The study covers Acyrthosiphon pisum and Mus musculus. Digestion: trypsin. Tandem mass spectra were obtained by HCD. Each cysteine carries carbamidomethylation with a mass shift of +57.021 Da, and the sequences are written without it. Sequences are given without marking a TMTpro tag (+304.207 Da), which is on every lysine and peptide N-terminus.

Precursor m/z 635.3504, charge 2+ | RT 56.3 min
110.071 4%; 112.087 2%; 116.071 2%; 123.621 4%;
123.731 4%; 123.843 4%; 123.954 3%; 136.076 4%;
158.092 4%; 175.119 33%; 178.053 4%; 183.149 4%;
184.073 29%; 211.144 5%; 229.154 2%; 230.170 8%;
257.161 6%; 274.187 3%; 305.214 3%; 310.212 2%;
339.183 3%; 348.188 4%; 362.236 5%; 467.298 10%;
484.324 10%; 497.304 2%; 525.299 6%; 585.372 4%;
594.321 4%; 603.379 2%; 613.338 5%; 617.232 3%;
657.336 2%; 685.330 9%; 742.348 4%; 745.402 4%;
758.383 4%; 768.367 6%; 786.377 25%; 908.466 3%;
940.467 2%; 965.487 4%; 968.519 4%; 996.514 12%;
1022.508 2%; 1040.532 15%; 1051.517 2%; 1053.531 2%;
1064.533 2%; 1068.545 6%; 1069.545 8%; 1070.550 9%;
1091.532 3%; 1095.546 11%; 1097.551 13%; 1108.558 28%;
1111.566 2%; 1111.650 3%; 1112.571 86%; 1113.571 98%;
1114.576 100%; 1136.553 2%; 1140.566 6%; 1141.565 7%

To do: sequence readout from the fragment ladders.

In neutral form, the 2+ precursor at m/z 635.3504 has a mass of 1268.686 Da.

Take water plus a proton (19.018) as the start and read the y series from the C-terminus:
y1 175.119: +156.101 = R
y2 274.187: +99.068 = V
y4 484.324: +210.137 = perhaps L/I + P (order unknown)
y5 585.372: +101.048 = T
y6 745.402: +160.030 = C(+57.02)
y7 908.466: +163.064 = Y
The gap from the last y ion to the whole peptide (MH+) is 361.23, which corresponds to G with the terminal +304.21

b ladder from the N-terminus, baseline proton = 1.007:
b1 362.236: +361.229 = G with the terminal +304.21
b2 525.299: +163.063 = Y
b3 685.330: +160.031 = C(+57.02)
b4 786.377: +101.047 = T
b6 996.514: +210.137 = perhaps L/I + P (order unknown)
Delta (MH+ - H2O - last b): 255.17 = perhaps R + V (order unknown)

So far the sequence reads GYCT<210.137>VR, with masses in place of the unread parts.

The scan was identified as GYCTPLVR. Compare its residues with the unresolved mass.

The gap of 210.137 is PL, calculated 210.137.
Its calculated mass is 1268.687 Da, and the precursor gives 1268.686.

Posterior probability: 99%
Fragment annotation: 112.087: immonium R-NH3; 136.076: immonium Y; 158.092: y1-NH3; 175.119: y1; 257.161: y2-NH3; 274.187: y2; 305.214: tag ion; 310.212: internal PLV; 362.236: b1; 467.298: y4-NH3; 484.324: y4; 497.304: a2; 525.299: b2; 585.372: y5; 657.336: a3; 685.330: b3; 745.402: y6; 758.383: a4; 768.367: b4-H2O; 786.377: b4; 908.466: y7; 968.519: a6; 996.514: b6